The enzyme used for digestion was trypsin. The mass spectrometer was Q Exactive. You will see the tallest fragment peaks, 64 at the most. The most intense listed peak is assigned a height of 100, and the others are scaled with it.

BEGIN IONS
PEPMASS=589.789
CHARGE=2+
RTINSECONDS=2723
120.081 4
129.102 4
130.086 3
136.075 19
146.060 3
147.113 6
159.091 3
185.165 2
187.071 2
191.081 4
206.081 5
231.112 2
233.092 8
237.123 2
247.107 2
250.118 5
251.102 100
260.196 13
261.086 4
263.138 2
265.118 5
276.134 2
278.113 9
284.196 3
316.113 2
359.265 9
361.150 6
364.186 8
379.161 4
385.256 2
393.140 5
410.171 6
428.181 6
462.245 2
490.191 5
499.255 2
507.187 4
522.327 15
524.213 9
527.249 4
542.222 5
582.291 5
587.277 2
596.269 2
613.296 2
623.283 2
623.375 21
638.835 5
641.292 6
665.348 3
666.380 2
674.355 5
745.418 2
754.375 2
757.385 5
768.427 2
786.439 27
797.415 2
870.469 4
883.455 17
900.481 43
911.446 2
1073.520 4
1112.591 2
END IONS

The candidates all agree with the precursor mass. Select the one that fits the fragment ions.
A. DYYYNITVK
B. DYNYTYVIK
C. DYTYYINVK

Answer B: DYNYTYVIK.

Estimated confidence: high
Labelled peaks: 251.10 a2; 900.48 y7; 786.44 y6; 623.38 y5; 136.08 Y immonium; 883.46 y7-NH3; 522.33 y4; 260.20 y2; 359.27 y3; 278.11 internal-YN; 364.19 internal-TYV; 147.11 y1; 428.18 internal-YTY; 410.17 internal-YTY-H2O; 361.15 internal-NYT-H2O; 393.14 b3; 542.22 internal-YNYT; 265.12 internal-YT; 250.12 internal-YN-CO; 379.16 internal-NYT; 129.10 y1-H2O; 261.09 b2-H2O; 527.25 internal-YTYV; 130.09 y1-NH3; 237.12 internal-YT-CO; 263.14 internal-YV; 247.11 internal-YT-H2O; 768.43 y6-H2O